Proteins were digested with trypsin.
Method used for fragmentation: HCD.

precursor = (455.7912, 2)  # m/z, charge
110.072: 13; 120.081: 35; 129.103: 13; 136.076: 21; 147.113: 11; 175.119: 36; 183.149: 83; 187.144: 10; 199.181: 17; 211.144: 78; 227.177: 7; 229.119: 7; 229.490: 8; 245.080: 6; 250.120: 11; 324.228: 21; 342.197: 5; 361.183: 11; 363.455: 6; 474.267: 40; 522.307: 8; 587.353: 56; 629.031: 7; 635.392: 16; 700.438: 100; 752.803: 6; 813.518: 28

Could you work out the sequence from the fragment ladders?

The uncharged mass of the precursor at m/z 455.7912 (2+) is 909.568 Da.

The y-ion series, read from the C-terminus, with a start of 19.018 (water plus a proton):
y1 175.119: +156.101 = R
y(n) 361.183: +186.064 = a gap that fits W, or A + D, or E + G (order open)
y(n) 474.267: +113.084 = L/I
y(n) 587.353: +113.086 = L/I
y(n) 700.438: +113.085 = L/I
y(n) 813.518: +113.080 = L/I
How far from the last y ion to MH+? 97.06 = P

b ions in order from the N-terminus, measured from a proton (1.007):
b2 211.144: +210.137 = a gap that fits L/I + P (order open)
b3 324.228: +113.084 = L/I

These singly charged ions give only part of the sequence: PLLLL<186.064>R. L stands for leucine or isoleucine, which have the same mass.

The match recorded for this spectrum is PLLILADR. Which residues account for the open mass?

AD accounts for the 186.064 gap (calc. 186.064).
Whole peptide: calculated 909.565 Da, measured 909.568.

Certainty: high
Labelled peaks:
175.119: y(1)
183.149: a(2)
199.181: LL-CO internal
211.144: b(2)
227.177: LL internal
324.228: b(3)
361.183: y(3)
474.267: y(4)
587.353: y(5)
700.438: y(6)
813.518: y(7)